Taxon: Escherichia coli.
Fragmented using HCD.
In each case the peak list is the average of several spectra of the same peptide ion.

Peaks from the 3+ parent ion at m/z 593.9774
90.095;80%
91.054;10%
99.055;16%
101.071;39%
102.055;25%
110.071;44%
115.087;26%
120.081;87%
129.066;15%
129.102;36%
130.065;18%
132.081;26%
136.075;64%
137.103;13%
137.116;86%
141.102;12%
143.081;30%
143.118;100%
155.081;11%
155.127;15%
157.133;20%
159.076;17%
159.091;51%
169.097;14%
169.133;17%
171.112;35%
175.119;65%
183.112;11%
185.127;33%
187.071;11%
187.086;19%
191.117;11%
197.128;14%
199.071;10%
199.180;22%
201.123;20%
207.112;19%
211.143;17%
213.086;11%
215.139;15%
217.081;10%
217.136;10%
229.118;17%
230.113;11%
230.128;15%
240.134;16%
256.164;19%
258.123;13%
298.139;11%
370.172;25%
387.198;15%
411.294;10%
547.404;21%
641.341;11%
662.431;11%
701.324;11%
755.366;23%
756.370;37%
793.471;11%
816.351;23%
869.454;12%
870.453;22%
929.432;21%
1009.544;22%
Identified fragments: 155.127 is y1 +K(+8) | 547.404 is y4 +LLR(+10) | 662.431 is y5 +D | 793.471 is y6 +M | 1009.544 is y8 +SE | 171.112 is b2 +GI | 137.116 is y1-H2O | 143.118 is a2 | 101.071 is Imm-Q | 102.055 is Imm-E | 159.091 is Imm-W
Assignment: GIAWNTQSEMDLLR(+10)K(+8) (90%)
Mods: a heavy SILAC label on R14 and a heavy SILAC label on K15
Elemental formula: C64[13C]12H124N16[15N]6O24S
Calculated monoisotopic mass: 1778.9104 Da
From protein: Respiratory nitrate reductase 1 alpha chain (narG, P09152)
Protein positions: 916-930
Protein's organism: Escherichia coli
Order not shown by the fragments: G1-I2, A3-Q7, S8-E9, L12-R14